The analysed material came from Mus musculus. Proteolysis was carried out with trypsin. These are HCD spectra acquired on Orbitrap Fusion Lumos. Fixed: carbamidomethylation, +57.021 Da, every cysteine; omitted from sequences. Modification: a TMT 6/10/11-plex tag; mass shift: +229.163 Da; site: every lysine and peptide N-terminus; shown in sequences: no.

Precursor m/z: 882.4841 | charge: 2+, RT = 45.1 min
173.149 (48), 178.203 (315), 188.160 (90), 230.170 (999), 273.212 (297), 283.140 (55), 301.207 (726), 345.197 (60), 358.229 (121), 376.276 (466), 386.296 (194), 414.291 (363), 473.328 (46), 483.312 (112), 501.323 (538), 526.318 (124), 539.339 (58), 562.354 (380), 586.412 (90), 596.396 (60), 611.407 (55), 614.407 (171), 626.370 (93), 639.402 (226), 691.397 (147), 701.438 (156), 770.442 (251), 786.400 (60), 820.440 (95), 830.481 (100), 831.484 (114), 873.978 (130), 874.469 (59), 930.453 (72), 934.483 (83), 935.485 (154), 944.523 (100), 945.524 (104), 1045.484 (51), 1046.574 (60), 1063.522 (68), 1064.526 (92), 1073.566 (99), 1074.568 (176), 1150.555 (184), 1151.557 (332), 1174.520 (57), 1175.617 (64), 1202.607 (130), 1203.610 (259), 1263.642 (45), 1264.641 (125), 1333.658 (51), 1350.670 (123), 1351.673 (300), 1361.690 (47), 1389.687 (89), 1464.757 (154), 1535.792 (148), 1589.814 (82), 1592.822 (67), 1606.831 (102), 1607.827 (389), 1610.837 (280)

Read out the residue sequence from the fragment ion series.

The 2+ precursor at m/z 882.4841 corresponds to a neutral mass of 1762.954 Da.

The y ions, taken from the C-terminus, build up from water plus a proton (19.018):
y1 376.276: +357.258 = K(+229.16)
y2 562.354: +186.078 = W
y3 691.397: +129.043 = E
y4 820.440: +129.043 = E
y5 934.483: +114.043 = N
y6 1063.522: +129.039 = E
y7 1150.555: +87.033 = S
y8 1263.642: +113.087 = L/I
y9 1350.670: +87.028 = S
Delta mass, final y ion to intact peptide (MH+): 413.29 = possibly A + L/I, after taking off the terminal +229.16

From the N-terminus, the b series, with one proton (1.007) as its origin:
b1 301.207: +300.200 = A with the terminal +229.16
b2 414.291: +113.084 = L/I
b3 501.323: +87.032 = S
b4 614.407: +113.084 = L/I
b5 701.438: +87.031 = S
b6 830.481: +129.043 = E
b7 944.523: +114.042 = N
b8 1073.566: +129.043 = E
b9 1202.607: +129.041 = E
Remainder from the last b ion to MH+ minus water: 543.34 = possibly K(+229.16) + W

Result: AISISENEEWK, 1762.951 Da (calculated). Note that the steps do not separate L from I.

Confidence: secure
Fragment ions: {"whole tag": 230.170, "a1": 273.212, "b1": 301.207, "y1": 376.276, "a2": 386.296, "b2": 414.291, "a3": 473.328, "b3-H2O": 483.312, "b3": 501.323, "y2": 562.354, "a4": 586.412, "b4-H2O": 596.396, "b4": 614.407, "y3": 691.397, "b5": 701.438, "y4": 820.440, "b6": 830.481, "y5": 934.483, "b7": 944.523, "b7 M+1": 945.524, "y6": 1063.522, "b8": 1073.566, "y7": 1150.555, "b9": 1202.607, "y8": 1263.642, "y9": 1350.670}